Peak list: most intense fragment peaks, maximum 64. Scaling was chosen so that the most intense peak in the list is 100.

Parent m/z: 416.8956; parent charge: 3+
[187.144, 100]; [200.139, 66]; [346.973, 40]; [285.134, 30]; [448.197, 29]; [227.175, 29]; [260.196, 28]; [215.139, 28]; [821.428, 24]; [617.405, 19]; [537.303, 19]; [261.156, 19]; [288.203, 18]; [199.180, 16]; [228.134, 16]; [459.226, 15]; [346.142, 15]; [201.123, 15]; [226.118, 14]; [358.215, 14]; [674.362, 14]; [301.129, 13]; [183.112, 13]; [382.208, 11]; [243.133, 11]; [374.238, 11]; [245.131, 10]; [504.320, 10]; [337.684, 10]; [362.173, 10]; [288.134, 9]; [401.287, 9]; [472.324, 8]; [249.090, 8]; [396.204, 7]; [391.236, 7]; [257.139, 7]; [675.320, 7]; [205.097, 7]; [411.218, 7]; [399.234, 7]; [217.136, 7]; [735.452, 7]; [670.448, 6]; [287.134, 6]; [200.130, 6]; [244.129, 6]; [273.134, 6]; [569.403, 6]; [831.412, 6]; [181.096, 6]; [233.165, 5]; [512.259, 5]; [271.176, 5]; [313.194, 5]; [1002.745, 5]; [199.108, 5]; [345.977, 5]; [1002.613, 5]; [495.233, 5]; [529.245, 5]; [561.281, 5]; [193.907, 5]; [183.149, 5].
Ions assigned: y2 +NK (261.156); y3 +L (374.238); y4 +Y (537.303); y5 +H (674.362); y5++ (337.684); y6 +F (821.428); y6++ (411.218); b2 +SI (201.123); y2-NH3 (244.129); b2-H2O (183.112)
Proposed peptide: SINIFHYLNK (0.99)
Modifications: none
Elemental formula: C59H89N15O15
Precursor error: -1.0 ppm
Intensity explained: 16%
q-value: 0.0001
Source protein: Putative cysteine ligase BshC (bshC, Q8KC68)
Species: Chlorobaculum tepidum
Residues the ladder does not order: S1-I2, N3-I4, N9-K10

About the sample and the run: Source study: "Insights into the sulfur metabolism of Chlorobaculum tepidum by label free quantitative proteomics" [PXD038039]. Source species: Chlorobaculum tepidum TLS. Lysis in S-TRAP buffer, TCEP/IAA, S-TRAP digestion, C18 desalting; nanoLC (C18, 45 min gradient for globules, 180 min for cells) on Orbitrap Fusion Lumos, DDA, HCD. The sample: material: whole cell lysate; time: 40 hours post incubation. Proteins were proteolysed with trypsin. Fragmentation type: HCD.